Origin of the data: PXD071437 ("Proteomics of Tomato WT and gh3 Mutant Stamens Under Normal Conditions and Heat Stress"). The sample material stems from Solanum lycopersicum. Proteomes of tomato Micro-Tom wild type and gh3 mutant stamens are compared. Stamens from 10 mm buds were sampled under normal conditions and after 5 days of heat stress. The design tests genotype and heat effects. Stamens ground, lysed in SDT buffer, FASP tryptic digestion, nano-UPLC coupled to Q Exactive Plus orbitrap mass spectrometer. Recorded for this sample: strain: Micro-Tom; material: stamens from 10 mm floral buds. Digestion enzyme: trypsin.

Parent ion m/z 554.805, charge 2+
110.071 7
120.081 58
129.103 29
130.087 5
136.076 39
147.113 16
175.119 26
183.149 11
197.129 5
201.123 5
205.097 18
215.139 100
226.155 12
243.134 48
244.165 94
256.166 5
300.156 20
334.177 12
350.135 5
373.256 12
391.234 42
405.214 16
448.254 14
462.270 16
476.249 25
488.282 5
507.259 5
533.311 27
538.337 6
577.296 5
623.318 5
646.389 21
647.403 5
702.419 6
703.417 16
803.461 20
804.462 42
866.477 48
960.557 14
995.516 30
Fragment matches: 215.139 is a2, 244.165 is y2, 120.081 is imm(F), 866.477 is y8, 243.134 is b2, 391.234 is y3, 136.076 is imm(Y), 995.516 is y9, 129.103 is y1-H2O, 533.311 is y5, 646.389 is y6, 300.156 is b3, 462.270 is y4, 147.113 is y1, 405.214 is internal GYLA, 334.177 is internal GYL, 226.155 is y2-H2O, 256.166 is internal LAA, 130.087 is y1-NH3, 350.135 is internal EGY
Candidate: IEGYLAAFPK - 99%
Modified residues: none | Monoisotopic mass: 1107.5964 Da | Share of listed intensity explained: 72% | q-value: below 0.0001 | Measured neutral mass: 1107.595 Da | Order not shown by the fragments: none